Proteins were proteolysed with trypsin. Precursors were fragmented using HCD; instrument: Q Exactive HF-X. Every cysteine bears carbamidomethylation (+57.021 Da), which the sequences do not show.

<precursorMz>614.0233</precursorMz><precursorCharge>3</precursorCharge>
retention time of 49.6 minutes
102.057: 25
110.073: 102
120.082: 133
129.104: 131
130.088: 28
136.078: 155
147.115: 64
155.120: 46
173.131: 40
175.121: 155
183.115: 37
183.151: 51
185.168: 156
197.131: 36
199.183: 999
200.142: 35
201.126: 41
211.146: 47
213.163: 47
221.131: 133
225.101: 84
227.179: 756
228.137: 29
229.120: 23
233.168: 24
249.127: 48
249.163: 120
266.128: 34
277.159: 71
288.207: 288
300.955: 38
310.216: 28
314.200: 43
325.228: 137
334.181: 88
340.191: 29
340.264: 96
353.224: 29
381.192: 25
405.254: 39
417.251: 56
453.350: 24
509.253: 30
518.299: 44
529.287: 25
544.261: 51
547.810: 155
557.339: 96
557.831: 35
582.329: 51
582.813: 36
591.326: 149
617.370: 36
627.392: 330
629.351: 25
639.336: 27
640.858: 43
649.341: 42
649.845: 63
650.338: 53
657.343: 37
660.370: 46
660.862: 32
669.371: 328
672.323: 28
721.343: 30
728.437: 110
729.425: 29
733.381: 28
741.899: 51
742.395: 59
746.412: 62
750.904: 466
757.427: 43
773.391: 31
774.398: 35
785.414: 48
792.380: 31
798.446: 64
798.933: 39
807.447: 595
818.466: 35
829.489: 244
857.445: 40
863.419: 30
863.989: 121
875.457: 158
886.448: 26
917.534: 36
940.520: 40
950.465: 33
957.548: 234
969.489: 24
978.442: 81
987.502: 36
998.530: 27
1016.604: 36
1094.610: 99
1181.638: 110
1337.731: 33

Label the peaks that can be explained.
175.12 (y_1), 288.21 (y_2), 417.25 (y_3), 627.39 (y_5), 314.20 (y_5(2+)), 728.44 (y_6), 829.49 (y_7), 957.55 (y_8), 1094.61 (y_9), 547.81 (y_9(2+)), 1181.64 (y_10), 591.33 (y_10(2+)), 640.86 (y_11(2+)), 1337.73 (y_12), 669.37 (y_12(2+)), 750.90 (y_13(2+)), 807.45 (y_14(2+)), 863.99 (y_15(2+)), 227.18 (b_2), 340.26 (b_3), 940.52 (y_8-NH3), 582.81 (y_10-NH3(2+)), 660.37 (y_12-H2O(2+)), 660.86 (y_12-NH3(2+)), 741.90 (y_13-H2O(2+)), 742.40 (y_13-NH3(2+)), 798.45 (y_14-H2O(2+)), 798.93 (y_14-NH3(2+)), 199.18 (a_2), 183.15 (internal-PI-CO), 211.15 (internal-PI), 225.10 (internal-SH), 249.16 (internal-LY-CO), 266.13 (internal-HQ), 277.16 (internal-LY), 334.18 (internal-LYG), 340.19 (internal-PIE), 381.19 (internal-GVSH), 102.06 (immonium E), 110.07 (immonium H), 136.08 (immonium Y)

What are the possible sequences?
ILLYGVSHQTTPIEIR, almost certain

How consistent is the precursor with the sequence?
A theoretical m/z of 614.0158 puts the error at +12.3 ppm.

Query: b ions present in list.
b2 and b3.

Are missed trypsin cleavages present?
No.

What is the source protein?
Glutamyl-tRNA reductase (hemA, A0AAW8RF38, Carnobacterium divergens), residues 3 to 18; number of other genes with the same peptide: 1.